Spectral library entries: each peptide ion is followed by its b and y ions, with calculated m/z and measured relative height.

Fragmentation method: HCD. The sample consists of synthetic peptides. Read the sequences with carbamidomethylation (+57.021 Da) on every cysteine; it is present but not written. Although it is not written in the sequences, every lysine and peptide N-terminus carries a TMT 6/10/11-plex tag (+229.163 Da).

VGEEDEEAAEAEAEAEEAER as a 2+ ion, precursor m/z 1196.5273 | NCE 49
175.119 100 y(1)
304.162 8 y(2)
329.239 50 b(1)
375.199 31 y(3)
386.260 38 b(2)
504.241 15 y(4)
515.303 33 b(3)
644.345 25 b(4)
704.321 13 y(6)
759.372 87 b(5)
888.415 50 b(6)
904.401 10 y(8)
1017.457 55 b(7)
1088.495 32 b(8)
1104.480 6 y(10)
1159.532 13 b(9)
1288.574 4 b(10)
1375.597 5 y(13)

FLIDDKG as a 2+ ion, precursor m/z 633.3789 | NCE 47
377.239 100 b(1)
433.297 59 y(2)
490.323 55 b(2)
548.324 26 y(3)
603.407 12 b(3)
663.351 16 y(4)
718.434 20 b(4)
776.435 9 y(5)
833.461 13 b(5)
889.519 8 y(6)

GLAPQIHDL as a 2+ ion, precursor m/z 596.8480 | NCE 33
247.129 2 y(2)
287.192 2 b(1)
384.188 80 y(3)
400.276 9 b(2)
471.313 55 b(3)
473.787 47 b(7)++
497.272 8 y(4)
531.301 100 b(8)++
568.366 4 b(4)
696.424 78 b(5)
722.383 6 y(6)
809.508 78 b(6)